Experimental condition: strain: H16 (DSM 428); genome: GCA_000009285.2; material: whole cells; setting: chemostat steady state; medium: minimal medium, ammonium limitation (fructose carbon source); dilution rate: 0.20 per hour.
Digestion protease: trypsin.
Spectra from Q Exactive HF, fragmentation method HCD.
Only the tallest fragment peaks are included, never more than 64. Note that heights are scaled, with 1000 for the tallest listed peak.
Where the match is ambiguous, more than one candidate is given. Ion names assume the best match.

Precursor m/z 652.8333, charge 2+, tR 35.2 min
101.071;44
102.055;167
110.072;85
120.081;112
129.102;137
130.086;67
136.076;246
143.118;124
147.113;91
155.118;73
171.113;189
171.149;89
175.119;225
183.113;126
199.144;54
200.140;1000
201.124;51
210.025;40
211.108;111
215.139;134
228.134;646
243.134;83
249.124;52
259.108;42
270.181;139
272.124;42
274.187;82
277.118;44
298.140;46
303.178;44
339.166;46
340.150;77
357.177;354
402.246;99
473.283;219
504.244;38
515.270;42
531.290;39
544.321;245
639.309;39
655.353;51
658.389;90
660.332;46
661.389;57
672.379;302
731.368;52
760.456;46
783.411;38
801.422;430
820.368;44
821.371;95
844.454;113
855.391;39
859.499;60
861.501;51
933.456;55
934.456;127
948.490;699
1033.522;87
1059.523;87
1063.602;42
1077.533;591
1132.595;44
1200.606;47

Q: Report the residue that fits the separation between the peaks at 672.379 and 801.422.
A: The match is glutamate (E): gap 129.043, residue mass 129.043.

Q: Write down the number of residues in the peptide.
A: Residues: 11.

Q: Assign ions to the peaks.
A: imm Q (101.071), imm E (102.055), imm F (120.081), y1 (175.119), a2 (200.140), b2-17 (211.108), int. LE-28 (215.139), b2 (228.134), int. LE (243.134), int. EF-28 (249.124), int. EF-18 (259.108), y2 (274.187), int. EF (277.118), b3-18 (339.166), b3-17 (340.150), b3 (357.177), y3 (402.246), y4 (473.283), b4 (504.244), y5 (544.321), y6-17 (655.353), y6 (672.379), y7-18 (783.411), y7 (801.422), y8 (948.490), y9-18 (1059.523), y9 (1077.533)

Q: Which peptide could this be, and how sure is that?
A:
* NLEFEQAAQVR (prob. 99%)

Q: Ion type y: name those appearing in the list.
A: y1, y2, y3, y4, y5, y6, y7, y8 and y9.